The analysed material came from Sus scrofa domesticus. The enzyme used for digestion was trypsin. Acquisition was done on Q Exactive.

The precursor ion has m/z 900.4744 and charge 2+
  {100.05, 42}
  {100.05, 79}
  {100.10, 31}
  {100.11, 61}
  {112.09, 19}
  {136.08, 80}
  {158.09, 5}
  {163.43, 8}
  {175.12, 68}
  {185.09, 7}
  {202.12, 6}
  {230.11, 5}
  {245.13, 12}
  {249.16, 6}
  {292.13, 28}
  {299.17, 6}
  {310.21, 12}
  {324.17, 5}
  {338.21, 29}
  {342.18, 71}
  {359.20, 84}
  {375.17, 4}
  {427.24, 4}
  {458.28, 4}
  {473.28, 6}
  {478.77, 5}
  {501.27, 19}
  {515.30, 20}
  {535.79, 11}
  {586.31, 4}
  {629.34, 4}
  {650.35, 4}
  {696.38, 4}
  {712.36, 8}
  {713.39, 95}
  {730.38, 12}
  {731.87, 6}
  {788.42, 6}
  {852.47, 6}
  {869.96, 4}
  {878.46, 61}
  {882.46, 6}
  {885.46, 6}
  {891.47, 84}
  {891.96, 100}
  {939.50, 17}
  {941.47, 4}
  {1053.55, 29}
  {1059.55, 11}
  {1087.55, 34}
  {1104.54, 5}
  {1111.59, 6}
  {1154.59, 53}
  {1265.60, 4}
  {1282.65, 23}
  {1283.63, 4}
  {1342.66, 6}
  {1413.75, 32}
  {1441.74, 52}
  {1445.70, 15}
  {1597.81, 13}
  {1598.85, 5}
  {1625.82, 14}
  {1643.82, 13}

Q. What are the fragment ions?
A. 175.12 = y1+, 359.20 = y3+, 458.28 = y4+, 515.30 = y5+, 713.39 = y7+, 478.77 = y9++, 535.79 = y10++, 586.31 = y11++, 650.35 = y12++, 731.87 = y13++, 788.42 = y14++, 338.21 = b3+, 501.27 = b4+, 629.34 = b5+, 730.38 = b6+, 1087.55 = b9+, 1342.66 = b12+, 1441.74 = b13+, 1625.82 = b15+, 158.09 = y1-NH3+, 245.13 = y2-NH3+, 342.18 = y3-NH3+, 852.47 = y8-NH3+, 939.50 = y9-NH3+, 1053.55 = y10-NH3+, 1154.59 = y11-NH3+, 1282.65 = y12-NH3+, 1445.70 = y13-NH3+, 712.36 = b6-H2O+, 310.21 = a3+, 473.28 = a4+, 1059.55 = a9+, 1413.75 = a13+, 891.47 = precursor-H2O++, 891.96 = precursor-NH3++, 185.09 = int. PS, 202.12 = int. QT-CO, 230.11 = int. QT, 292.13 = int. YQ, 112.09 = immonium R-NH3, 136.08 = immonium Y

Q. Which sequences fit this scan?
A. [Gln->pyro-Glu]-QLIYQTNSRPTGVPSR
Confidence: firm

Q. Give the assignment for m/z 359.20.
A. m/z 359.20 is identified as y3+, representing the last 3 residues (PSR), charge 1+.

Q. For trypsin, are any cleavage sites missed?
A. It has none.

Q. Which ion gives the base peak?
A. m/z 891.96 is due to precursor-NH3++, that is, the whole peptide after loss of ammonia.